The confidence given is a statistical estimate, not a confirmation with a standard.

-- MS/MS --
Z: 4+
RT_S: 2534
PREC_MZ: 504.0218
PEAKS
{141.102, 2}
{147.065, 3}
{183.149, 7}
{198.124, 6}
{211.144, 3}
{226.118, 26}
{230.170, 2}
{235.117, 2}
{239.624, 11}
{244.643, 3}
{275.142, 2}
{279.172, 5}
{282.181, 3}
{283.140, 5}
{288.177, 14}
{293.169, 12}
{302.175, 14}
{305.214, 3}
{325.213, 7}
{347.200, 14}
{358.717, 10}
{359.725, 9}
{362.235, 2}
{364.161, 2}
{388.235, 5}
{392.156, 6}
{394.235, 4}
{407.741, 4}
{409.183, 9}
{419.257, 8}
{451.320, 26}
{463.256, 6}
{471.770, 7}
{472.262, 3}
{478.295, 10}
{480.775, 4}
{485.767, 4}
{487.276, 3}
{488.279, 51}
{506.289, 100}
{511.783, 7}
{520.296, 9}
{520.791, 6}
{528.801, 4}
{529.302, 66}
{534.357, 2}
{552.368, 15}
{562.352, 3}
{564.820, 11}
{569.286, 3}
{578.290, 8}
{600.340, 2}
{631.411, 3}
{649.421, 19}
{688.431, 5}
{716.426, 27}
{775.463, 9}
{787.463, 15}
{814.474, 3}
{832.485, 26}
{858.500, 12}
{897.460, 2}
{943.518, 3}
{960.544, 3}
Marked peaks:
y1+	451.32
y2+	552.37
y3+	649.42
y3++	325.21
y8++	578.29
b1+	362.24
b2+	419.26
b3+	506.29
b5+	716.43
b6+	787.46
b7+	858.50
y2-H2O+	534.36
y3-H2O+	631.41
y4-H3PO4++	359.73
y5-H3PO4+	775.46
y5-H3PO4++	388.24
y6-H3PO4+	832.49
y7-H3PO4+	960.54
y7-H3PO4++	480.78
y8-H3PO4++	529.30
y8-H2O++	569.29
y9-H3PO4++	564.82
y10-H3PO4++	600.34
b3-H2O+	488.28
a3+	478.30
a5+	688.43
PL-CO internal	183.15
PQ-CO internal	198.12
PL internal	211.14
PQ internal	226.12
PLA internal	282.18
PQG internal	283.14
whole tag	305.21
Peptide candidates:
1) [+304.2071]-GGSPLAAPQGGS[+79.9663]PTK[+304.2071] | near certain, 99%
Modifications: a TMTpro tag on the N-terminus, phosphorylation on S12 and a TMTpro tag on K15 | Chemical formula: C72[13C]14H144N19[15N]4O29P | Monoisotopic mass: 2012.0589 Da | Mass error: -0.4 ppm | Bond coverage: 9 of 14 | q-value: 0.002 | Source protein: Catenin delta-2 (CTNND2, Q9UQB3) | Protein positions: 265-279 | Organism: Homo sapiens | Residues whose order the peaks leave open: P4-L5, P8-S12

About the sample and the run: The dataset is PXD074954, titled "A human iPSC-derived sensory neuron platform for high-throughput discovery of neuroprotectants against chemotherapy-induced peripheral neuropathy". Origin (species): Homo sapiens. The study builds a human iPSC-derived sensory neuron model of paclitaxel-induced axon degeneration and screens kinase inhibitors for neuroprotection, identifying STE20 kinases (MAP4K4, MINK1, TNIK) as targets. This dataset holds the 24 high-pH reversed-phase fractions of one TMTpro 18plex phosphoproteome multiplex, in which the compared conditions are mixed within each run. Recorded for this sample: run type: fraction series; extract: Fe-NTA phosphopeptide enrichment; fraction: 3. The protease here was trypsin. For these measurements the instrument was Orbitrap Ascend and fragmentation was done by HCD.